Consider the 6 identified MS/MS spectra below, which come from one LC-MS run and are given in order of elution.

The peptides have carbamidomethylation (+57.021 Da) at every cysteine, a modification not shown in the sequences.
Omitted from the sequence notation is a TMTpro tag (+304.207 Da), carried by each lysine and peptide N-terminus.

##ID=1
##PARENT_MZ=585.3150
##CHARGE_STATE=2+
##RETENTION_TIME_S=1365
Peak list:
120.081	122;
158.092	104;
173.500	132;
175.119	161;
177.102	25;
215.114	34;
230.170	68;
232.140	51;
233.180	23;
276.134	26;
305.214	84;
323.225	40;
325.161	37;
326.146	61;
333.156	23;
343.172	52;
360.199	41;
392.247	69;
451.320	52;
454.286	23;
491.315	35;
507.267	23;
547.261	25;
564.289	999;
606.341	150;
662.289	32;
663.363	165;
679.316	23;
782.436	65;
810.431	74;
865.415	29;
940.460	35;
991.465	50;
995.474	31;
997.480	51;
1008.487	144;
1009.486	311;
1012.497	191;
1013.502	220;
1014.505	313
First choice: SVDGFQGR
Estimated probability: 99%
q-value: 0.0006; Organism: Rattus norvegicus; Precursor neutral mass: 1168.615 Da; Residues whose order the peaks leave open: none
Peak assignments: 120.08 = imm(F) | 158.09 = y1-NH3 | 175.12 = y1 | 215.11 = y2-NH3 | 232.14 = y2 | 276.13 = int FQ | 305.21 = intact tag | 333.16 = int GFQ | 343.17 = y3-NH3 | 360.20 = y3 | 392.25 = b1 | 491.32 = b2 | 507.27 = y4 | 547.26 = y5-NH3 | 564.29 = y5 | 606.34 = b3 | 662.29 = y6-NH3 | 663.36 = b4 | 679.32 = y6 | 782.44 = a5 | 810.43 = b5

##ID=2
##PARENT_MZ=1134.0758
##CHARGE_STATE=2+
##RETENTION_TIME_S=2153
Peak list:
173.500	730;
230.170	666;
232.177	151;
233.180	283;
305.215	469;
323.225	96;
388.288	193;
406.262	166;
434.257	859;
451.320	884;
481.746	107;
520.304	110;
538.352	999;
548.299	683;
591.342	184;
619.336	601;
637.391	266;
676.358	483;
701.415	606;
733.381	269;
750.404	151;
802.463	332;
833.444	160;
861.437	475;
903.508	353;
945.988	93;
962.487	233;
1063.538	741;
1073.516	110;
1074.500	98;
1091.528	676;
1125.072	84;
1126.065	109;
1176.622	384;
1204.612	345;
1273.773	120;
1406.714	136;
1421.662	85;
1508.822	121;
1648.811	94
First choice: ENAGGQTEICTTYSK
Estimated probability: 99%
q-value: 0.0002; Organism: Rattus norvegicus; Precursor neutral mass: 2266.137 Da; Residues whose order the peaks leave open: none
Peak assignments: 305.22 = intact tag | 406.26 = a1 | 434.26 = b1 | 451.32 = y1 | 520.30 = a2 | 538.35 = y2 | 548.30 = b2 | 591.34 = a3 | 619.34 = b3 | 676.36 = b4 | 701.42 = y3 | 733.38 = b5 | 802.46 = y4 | 833.44 = a6 | 861.44 = b6 | 903.51 = y5 | 962.49 = b7 | 1063.54 = y6 | 1073.52 = b8-H2O | 1074.50 = b8-NH3 | 1091.53 = b8 | 1125.07 = parent-H2O^2 | 1176.62 = y7 | 1204.61 = b9 | 1406.71 = y9 | 1648.81 = y12

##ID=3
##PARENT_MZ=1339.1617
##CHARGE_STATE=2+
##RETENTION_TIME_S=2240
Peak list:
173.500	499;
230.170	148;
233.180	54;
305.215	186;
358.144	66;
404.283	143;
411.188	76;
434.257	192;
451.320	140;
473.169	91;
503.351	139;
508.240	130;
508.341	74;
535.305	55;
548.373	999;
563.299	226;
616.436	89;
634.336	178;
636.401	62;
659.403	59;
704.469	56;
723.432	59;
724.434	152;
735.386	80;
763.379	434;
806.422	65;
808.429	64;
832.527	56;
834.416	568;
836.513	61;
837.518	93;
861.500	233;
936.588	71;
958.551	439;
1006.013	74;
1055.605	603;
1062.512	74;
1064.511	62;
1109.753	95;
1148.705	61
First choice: EEAEAPMEDTSQPPPSEPK
Estimated probability: 99%
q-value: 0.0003; Organism: Rattus norvegicus; Precursor neutral mass: 2676.309 Da; Residues whose order the peaks leave open: P6-M7, E8-Q12, P15-E17
Peak assignments: 305.22 = intact tag | 358.14 = int PME | 411.19 = int PPSE | 434.26 = b1 | 451.32 = y1 | 473.17 = int PMED | 508.24 = int PPPSE | 535.31 = a2 | 548.37 = y2 | 563.30 = b2 | 634.34 = b3 | 659.40 = y3-H2O | 735.39 = a4 | 763.38 = b4 | 806.42 = a5 | 834.42 = b5 | 861.50 = y5 | 958.55 = y6 | 1055.61 = y7 | 1062.51 = b7

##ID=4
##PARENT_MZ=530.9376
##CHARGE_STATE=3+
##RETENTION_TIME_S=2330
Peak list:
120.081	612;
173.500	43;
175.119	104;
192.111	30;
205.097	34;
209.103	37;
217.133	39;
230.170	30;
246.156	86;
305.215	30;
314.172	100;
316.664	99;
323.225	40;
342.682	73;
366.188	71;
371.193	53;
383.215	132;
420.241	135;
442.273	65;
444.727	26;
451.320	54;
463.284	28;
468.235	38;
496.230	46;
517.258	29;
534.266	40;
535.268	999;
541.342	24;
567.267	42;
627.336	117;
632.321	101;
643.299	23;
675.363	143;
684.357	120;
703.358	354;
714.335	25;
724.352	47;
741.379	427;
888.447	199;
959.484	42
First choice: DDPAFGGPFHAR
Estimated probability: 99%
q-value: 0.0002; Precursor neutral mass: 1589.791 Da; Residues whose order the peaks leave open: P8-F9
Peak assignments: 120.08 = imm(F) | 175.12 = y1 | 192.11 = y3^2 | 205.10 = int FG | 209.10 = int HA | 246.16 = y2 | 305.22 = intact tag | 314.17 = y5^2 | 342.68 = y6^2 | 366.19 = y3-NH3 | 371.19 = y7^2 | 383.22 = y3 | 420.24 = b1 | 444.73 = y8^2 | 517.26 = b2-H2O | 535.27 = b2 | 627.34 = y5 | 632.32 = b3 | 675.36 = a4 | 684.36 = y6 | 703.36 = b4 | 724.35 = y7-NH3 | 741.38 = y7 | 888.45 = y8 | 959.48 = y9

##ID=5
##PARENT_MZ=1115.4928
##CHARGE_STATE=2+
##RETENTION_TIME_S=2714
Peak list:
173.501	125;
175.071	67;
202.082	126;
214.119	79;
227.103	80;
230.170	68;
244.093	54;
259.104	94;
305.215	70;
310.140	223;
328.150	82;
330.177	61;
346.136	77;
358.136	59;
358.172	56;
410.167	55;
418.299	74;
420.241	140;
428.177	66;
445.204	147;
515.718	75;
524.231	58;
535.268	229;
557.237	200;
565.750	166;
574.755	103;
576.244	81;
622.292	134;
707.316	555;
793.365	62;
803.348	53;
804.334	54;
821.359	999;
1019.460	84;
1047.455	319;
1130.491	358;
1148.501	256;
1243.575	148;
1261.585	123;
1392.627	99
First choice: DDGDNPETIMSSGNVNSSS
Estimated probability: 90%
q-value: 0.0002; Organism: Rattus norvegicus; Precursor neutral mass: 2228.971 Da; Residues whose order the peaks leave open: G3-D4, P6-E7, S11-S19
Peak assignments: 175.07 = y2-H2O | 202.08 = int NS | 214.12 = int NV | 227.10 = int PE | 259.10 = int SGN | 305.22 = intact tag | 310.14 = int PET-H2O | 328.15 = int PET | 346.14 = int SSGN | 358.17 = int SGNV | 420.24 = b1 | 535.27 = b2 | 707.32 = b4 | 793.37 = a5 | 803.35 = b5-H2O | 804.33 = b5-NH3 | 821.36 = b5 | 1019.46 = a7 | 1047.46 = b7 | 1130.49 = b8-H2O | 1148.50 = b8 | 1243.58 = b9-H2O | 1261.59 = b9 | 1392.63 = b10

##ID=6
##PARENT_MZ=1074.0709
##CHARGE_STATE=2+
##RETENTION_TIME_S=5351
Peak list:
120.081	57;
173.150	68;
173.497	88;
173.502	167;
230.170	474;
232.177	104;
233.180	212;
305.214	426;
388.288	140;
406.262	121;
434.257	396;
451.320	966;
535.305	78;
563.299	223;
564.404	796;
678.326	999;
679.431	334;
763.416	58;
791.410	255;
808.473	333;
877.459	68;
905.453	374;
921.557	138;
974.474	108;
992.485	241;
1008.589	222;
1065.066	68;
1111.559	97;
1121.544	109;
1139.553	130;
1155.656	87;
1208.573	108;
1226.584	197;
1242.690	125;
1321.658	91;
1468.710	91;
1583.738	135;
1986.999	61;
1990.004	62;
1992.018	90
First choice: EEDLNSFSIEDLK
Estimated probability: 99%
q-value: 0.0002; Organism: Rattus norvegicus; Precursor neutral mass: 2146.127 Da; Residues whose order the peaks leave open: none
Peak assignments: 120.08 = imm(F) | 305.21 = intact tag | 406.26 = a1 | 434.26 = b1 | 451.32 = y1 | 535.31 = a2 | 563.30 = b2 | 564.40 = y2 | 678.33 = b3 | 679.43 = y3 | 763.42 = a4 | 791.41 = b4 | 808.47 = y4 | 877.46 = a5 | 905.45 = b5 | 921.56 = y5 | 974.47 = b6-H2O | 992.49 = b6 | 1008.59 = y6 | 1065.07 = parent-H2O^2 | 1111.56 = a7 | 1121.54 = b7-H2O | 1139.55 = b7 | 1155.66 = y7 | 1208.57 = b8-H2O | 1226.58 = b8 | 1242.69 = y8 | 1321.66 = b9-H2O | 1468.71 = b10 | 1583.74 = b11

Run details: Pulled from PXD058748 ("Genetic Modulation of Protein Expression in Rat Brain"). Sample organism: Rattus norvegicus. The sample was digested using trypsin. Fragmentation by HCD; spectra measured on Orbitrap Fusion.